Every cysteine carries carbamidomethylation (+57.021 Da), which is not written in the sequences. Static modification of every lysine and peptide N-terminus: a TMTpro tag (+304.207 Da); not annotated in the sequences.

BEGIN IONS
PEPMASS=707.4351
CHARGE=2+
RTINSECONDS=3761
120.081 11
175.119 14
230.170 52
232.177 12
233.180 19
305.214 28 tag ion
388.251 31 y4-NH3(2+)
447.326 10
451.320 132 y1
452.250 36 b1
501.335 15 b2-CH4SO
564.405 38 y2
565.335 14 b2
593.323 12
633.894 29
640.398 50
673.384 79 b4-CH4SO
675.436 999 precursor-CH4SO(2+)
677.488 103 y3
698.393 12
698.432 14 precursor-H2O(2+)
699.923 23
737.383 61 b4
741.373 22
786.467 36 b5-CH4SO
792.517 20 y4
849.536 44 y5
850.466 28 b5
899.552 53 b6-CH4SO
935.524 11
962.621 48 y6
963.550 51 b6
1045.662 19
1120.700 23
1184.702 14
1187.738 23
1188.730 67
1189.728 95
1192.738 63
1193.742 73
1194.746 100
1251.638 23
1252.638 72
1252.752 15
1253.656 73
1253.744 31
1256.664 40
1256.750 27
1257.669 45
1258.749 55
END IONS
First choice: M[Oxidation]LGDLIK
Confidence in the match: confident, 99%
Modified residues: oxidation on M1
Elemental formula: C51[13C]14H114N10[15N]4O17S
Error: -0.1 ppm
Explained intensity: 62%
Backbone bonds with an ion: 6 of 6
Precursor neutral mass: 1412.856 Da
Specificity: one end was not made by the enzyme
Residues the ladder does not order: none

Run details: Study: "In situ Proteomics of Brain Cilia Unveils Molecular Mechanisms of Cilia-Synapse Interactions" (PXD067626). Material from Mus musculus was analysed. Conditions of this sample: extract: streptavidin-enriched biotinylated proteins; fraction: fraction 9. Proteolytic enzyme: trypsin. MS/MS fragmentation: HCD.